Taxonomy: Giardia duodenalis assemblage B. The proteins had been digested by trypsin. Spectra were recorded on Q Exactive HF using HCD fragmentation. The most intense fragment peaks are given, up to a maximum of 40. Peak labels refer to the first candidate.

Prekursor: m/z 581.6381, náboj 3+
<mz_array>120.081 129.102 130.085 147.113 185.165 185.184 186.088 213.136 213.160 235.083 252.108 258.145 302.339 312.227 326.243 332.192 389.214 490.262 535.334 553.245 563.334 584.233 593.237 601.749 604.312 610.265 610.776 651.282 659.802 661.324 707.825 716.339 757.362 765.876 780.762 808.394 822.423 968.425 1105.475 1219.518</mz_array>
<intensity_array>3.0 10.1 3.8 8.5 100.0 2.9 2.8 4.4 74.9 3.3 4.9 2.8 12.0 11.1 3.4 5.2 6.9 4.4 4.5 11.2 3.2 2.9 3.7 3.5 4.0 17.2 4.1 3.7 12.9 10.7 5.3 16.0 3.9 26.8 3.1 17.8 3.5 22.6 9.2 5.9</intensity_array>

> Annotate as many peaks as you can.
y1 at 147.113; y3 at 332.192; y4 at 389.214; y5 at 490.262; y6 at 604.312; y7 at 661.324; y8 at 808.394; y9 at 968.425; y10 at 1105.475; y10^2 at 553.245; y11 at 1219.518; y11^2 at 610.265; y12^2 at 659.802; y13^2 at 716.339; y14^2 at 765.876; y15^2 at 822.423; b2 at 213.160; b3 at 312.227; y1-H2O at 129.102; y1-NH3 at 130.085; y2-NH3 at 258.145; y11-NH3^2 at 601.749; y12-NH3^2 at 651.282; y13-NH3^2 at 707.825; y14-NH3^2 at 757.362; a2 at 185.165; int. GQ at 186.088; int. NH at 252.108; int. LVL at 326.243; imm F at 120.081

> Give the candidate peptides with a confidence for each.
VLVLVNHC[+57.0215]FGNTGGQK
Chance of being right: 99%

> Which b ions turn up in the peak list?
b2 and b3.

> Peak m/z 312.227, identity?
m/z 312.227: b3, the first 3 residues (VLV), charge 1+.